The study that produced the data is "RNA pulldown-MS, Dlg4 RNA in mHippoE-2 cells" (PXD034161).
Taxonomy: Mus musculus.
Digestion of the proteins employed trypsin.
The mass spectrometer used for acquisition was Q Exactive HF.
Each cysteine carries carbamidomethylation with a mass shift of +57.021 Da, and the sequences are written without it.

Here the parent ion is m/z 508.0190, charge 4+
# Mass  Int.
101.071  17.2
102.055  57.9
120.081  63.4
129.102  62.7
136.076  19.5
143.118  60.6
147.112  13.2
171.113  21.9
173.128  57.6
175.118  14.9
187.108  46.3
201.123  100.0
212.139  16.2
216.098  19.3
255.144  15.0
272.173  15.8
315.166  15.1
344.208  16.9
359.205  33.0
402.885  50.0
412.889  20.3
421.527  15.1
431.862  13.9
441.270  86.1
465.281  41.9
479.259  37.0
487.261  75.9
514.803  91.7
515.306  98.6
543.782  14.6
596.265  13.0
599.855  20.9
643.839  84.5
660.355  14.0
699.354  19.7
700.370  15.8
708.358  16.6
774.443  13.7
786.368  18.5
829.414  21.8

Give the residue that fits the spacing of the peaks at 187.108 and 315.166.
The separation is 128.058, consistent with glutamine (Q) at residue mass 128.059.

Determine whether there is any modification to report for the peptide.
No, none.

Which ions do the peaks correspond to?
101.071 immonium Q; 102.055 immonium E; 175.118 y(1); 187.108 b(2); 255.144 y(2)-17; 272.173 y(2); 315.166 b(3); 359.205 y(3); 479.259 y(8)^2+; 487.261 y(4); 543.782 y(9)^2+; 643.839 y(11)^2+; 699.354 y(12)-18^2+; 700.370 y(6); 708.358 y(12)^2+; 829.414 y(7)

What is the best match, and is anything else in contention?
VSQVSLESLEKENVQSPR (0.99)

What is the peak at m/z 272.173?
m/z 272.173 is identified as y(2), representing the last 2 residues (PR), charge 1+.

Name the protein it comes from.
Nestin (Nes, Q6P5H2), residues 879 to 896.

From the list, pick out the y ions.
y1, y2, y3, y4, y6, y7, y8, y9, y11 and y12.

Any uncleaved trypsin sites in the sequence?
The sequence shows 1: after K11.